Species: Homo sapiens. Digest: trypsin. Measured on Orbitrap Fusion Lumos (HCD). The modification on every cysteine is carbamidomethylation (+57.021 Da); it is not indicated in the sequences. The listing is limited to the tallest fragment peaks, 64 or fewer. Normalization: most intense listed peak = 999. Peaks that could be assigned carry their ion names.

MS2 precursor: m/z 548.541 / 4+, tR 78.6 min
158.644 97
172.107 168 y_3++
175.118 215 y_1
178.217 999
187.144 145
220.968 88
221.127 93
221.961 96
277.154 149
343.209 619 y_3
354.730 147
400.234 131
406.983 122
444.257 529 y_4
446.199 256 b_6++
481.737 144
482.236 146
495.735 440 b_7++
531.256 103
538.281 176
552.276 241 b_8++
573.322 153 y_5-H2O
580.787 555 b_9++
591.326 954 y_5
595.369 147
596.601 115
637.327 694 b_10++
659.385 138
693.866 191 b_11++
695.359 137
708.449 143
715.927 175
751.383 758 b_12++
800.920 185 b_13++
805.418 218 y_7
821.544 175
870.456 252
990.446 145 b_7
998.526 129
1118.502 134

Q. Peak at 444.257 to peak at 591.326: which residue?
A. Gap of 147.069 observed, consistent with residue mass 147.068 for phenylalanine (F).

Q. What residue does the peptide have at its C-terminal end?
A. Arginine, symbol R.

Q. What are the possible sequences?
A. HMK[+114.0429]HENVIGLLDVFTPAR
Confidence: 99%
Other possibilities: nothing close

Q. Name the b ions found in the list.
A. b6, b7, b8, b9, b10, b11, b12 and b13.